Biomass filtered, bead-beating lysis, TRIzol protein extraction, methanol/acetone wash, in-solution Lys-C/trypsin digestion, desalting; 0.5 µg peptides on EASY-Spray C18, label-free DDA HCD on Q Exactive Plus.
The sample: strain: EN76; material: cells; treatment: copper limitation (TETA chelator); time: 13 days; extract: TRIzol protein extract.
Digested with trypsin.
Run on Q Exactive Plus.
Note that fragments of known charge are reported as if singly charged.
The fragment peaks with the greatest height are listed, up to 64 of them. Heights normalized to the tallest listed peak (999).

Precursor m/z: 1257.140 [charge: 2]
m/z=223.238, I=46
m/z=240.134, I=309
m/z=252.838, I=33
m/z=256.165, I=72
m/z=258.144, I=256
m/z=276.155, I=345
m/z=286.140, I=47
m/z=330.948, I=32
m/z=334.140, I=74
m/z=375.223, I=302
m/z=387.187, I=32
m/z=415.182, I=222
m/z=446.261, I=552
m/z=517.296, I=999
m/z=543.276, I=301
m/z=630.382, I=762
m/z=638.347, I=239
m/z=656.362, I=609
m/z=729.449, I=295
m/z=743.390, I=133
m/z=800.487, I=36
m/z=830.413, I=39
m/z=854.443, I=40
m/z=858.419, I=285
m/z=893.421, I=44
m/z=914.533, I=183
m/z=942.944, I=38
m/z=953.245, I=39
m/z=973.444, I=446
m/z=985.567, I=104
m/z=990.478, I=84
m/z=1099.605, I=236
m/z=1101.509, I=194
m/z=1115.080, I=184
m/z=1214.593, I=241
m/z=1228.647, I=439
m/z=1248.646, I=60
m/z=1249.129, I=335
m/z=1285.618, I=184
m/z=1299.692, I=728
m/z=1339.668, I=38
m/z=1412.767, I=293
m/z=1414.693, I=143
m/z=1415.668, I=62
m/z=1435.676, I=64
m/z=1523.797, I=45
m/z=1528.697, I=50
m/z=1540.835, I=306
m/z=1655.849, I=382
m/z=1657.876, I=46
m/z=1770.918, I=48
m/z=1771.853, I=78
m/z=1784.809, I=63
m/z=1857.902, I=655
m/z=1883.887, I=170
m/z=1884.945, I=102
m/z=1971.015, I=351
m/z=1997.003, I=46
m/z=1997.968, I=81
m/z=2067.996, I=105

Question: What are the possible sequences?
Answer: IGDEKLSDDQLAENANAVIAAVEK
Estimated probability: 0.99

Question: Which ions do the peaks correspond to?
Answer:
mz,ion
256.165,IAA internal
258.144,a3+
276.155,y2+
286.140,b3+
375.223,y3+
387.187,a4+
415.182,b4+
446.261,y4+
517.296,y5+
543.276,b5+
630.382,y6+
638.347,b6-H2O+
656.362,b6+
729.449,y7+
743.390,b7+
800.487,y8+
858.419,b8+
914.533,y9+
973.444,b9+
985.567,y10+
990.478,b19-NH3++
1099.605,y11+
1101.509,b10+
1214.593,b11+
1228.647,y12+
1248.646,parent-NH3++
1285.618,b12+
1299.692,y13+
1412.767,y14+
1414.693,b13+
1523.797,y15-NH3+
1528.697,b14+
1540.835,y15+
1655.849,y16+
1770.918,y17+
1784.809,b17+
1857.902,y18+
1883.887,b18+
1971.015,y19+
1997.003,b19+
2067.996,b20+

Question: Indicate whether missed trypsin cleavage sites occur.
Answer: 1 altogether: after K5.

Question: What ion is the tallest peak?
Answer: You are looking at y5+ at m/z 517.296, which corresponds to the last 5 residues (AAVEK), charge 1+.